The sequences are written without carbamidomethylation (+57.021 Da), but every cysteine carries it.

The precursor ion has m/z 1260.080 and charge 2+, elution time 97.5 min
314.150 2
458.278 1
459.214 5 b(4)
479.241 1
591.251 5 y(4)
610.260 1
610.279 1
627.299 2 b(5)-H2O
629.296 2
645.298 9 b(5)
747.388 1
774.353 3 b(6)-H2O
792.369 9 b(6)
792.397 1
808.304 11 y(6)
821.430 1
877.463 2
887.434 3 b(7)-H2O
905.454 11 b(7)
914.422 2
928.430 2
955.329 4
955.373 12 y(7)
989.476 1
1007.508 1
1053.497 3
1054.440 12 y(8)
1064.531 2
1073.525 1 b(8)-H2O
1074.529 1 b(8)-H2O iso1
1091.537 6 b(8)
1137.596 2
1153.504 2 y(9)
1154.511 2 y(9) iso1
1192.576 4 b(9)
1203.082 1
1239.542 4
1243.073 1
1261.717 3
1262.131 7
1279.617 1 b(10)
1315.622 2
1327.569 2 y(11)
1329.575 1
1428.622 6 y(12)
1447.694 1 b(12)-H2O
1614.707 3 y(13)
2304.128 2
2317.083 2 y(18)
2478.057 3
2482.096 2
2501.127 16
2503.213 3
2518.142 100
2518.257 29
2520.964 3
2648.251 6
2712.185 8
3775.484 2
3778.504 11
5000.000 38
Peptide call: TTQQWFLWTSSVVFGCDWDR
Confidence: secure
Formula: C116H159N29O33S
Bonds covered: 13 of 19
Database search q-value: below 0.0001
Protein match: Sodefrin repeats C (B3G3Z7)
Residues: 94-113
Measured neutral mass: 2518.145 Da
Residues whose order the peaks leave open: G15-C16, D17-R20

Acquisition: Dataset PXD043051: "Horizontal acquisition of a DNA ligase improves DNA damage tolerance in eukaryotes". The sample material stems from Adineta vaga. Experimental condition: material: whole animal soluble protein extract. Proteolytic enzyme: trypsin. MS instrument: timsTOF Pro.